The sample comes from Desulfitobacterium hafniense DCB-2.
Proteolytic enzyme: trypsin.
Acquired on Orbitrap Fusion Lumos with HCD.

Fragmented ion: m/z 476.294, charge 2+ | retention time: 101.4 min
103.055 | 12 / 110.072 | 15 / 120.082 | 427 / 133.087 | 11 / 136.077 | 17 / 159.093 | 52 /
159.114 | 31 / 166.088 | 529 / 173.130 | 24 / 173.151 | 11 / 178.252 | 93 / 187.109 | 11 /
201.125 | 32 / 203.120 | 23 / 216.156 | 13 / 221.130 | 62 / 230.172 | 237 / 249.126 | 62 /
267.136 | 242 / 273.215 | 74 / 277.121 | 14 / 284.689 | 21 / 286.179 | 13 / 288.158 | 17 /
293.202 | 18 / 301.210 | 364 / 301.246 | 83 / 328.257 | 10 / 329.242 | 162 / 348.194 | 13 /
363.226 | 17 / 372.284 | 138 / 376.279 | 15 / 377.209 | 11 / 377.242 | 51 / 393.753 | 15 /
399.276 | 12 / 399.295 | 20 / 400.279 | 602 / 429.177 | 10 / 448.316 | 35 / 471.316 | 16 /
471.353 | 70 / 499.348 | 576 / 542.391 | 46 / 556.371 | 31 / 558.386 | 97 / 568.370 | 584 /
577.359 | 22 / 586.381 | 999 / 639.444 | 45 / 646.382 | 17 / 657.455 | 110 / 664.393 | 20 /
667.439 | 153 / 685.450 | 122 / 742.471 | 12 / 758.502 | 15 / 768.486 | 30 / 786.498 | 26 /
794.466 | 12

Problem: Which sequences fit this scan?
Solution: (+229.16)-AVVSVTF (almost certain, 99%)

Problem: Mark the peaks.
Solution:
- 166.088: y1
- 267.136: y2
- 301.210: b1
- 400.279: b2
- 499.348: b3
- 586.381: b4
- 685.450: b5
- 786.498: b6
- 249.126: y2-H2O
- 348.194: y3-H2O
- 568.370: b4-H2O
- 667.439: b5-H2O
- 768.486: b6-H2O
- 273.215: a1
- 372.284: a2
- 471.353: a3
- 558.386: a4
- 657.455: a5
- 758.502: a6
- 159.114: int(VS-CO)
- 173.130: int(VT-CO)
- 187.109: int(VS)
- 201.125: int(VT)
- 286.179: int(VVS)
- 288.158: int(SVT)
- 120.082: immonium F
- 230.172: cleaved tag

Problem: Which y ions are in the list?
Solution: y1 and y2.

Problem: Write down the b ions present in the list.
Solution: b1, b2, b3, b4, b5 and b6.

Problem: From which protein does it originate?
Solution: Putative septation protein SpoVG (spoVG, B8FY54), residues 19 to 25.

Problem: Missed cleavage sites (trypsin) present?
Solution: Zero.